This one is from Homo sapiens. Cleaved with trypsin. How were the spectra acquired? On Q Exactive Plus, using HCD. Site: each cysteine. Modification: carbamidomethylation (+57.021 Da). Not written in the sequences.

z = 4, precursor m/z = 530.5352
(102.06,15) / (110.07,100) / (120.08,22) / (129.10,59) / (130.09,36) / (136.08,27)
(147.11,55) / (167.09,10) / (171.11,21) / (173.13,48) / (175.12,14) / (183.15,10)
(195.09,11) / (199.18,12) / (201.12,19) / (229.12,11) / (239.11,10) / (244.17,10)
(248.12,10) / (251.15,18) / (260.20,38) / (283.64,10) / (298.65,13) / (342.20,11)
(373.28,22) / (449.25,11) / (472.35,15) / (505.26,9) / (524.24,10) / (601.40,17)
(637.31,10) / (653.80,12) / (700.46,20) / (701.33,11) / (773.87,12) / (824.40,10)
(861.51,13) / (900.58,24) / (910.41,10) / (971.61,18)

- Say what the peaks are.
  102.06 is immonium E | 110.07 is immonium H | 129.10 is y1-H2O+ | 130.09 is y1-NH3+ | 147.11 is y1+ | 167.09 is GH-CO internal | 171.11 is a2+ | 173.13 is SI-CO internal | 195.09 is GH internal | 201.12 is SI internal | 229.12 is VE internal | 251.15 is LH internal | 260.20 is y2+ | 298.65 is b5++ | 342.20 is IVE internal | 373.28 is y3+ | 449.25 is b4+ | 472.35 is y4+ | 601.40 is y5+ | 637.31 is PLHM[+15.9949]AA internal | 653.80 is b13++ | 700.46 is y6+ | 701.33 is b14-H2O++ | 824.40 is b16++ | 900.58 is y8+ | 971.61 is y9+

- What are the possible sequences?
  TPLHM[+15.9949]AASEGHASIVEVLLK 0.99

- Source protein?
  GA-binding protein subunit beta-1 (GABPB1, Q06547), residues 73 to 92.

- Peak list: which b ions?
  b4, b5, b13 and b16.

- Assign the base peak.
  The ion observed at m/z 110.07 is immonium H. It represents the immonium ion of histidine.